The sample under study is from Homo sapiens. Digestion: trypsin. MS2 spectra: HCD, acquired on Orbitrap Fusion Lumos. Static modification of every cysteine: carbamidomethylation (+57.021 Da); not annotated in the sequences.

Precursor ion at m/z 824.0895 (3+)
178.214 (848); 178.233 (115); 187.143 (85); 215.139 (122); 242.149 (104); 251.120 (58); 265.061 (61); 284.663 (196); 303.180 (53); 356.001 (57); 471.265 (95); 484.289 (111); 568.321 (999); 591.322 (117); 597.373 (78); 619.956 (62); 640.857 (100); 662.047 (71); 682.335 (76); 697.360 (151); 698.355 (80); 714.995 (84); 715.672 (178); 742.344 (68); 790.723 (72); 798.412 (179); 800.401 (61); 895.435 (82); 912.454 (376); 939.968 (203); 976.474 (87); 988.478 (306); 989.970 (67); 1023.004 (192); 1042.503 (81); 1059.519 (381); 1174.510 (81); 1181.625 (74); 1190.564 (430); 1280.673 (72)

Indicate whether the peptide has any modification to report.
Yes (a diglycine remnant of ubiquitin on K3).

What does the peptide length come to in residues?
Its length is 21 residues.

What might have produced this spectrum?
LQK[+114.0429]LLQDNNVMFNTEPPAGAR, 0.99

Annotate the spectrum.
| m/z | ion |
|---|---|
| 242.149 | b2+ |
| 284.663 | y6++ |
| 303.180 | y3+ |
| 471.265 | y5+ |
| 484.289 | b3+ |
| 568.321 | y6+ |
| 591.322 | b9++ |
| 597.373 | b4+ |
| 640.857 | b10++ |
| 697.360 | y7+ |
| 798.412 | y8+ |
| 895.435 | y9-NH3+ |
| 912.454 | y9+ |
| 1042.503 | y10-NH3+ |
| 1059.519 | y10+ |
| 1181.625 | b9+ |
| 1190.564 | y11+ |
| 1280.673 | b10+ |

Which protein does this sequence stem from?
E3 ubiquitin-protein ligase RNF31 (RNF31, Q96EP0), residues 942 to 962.

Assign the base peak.
m/z 568.321 corresponds to y6+, i.e. the last 6 residues (PPAGAR), charge 1+.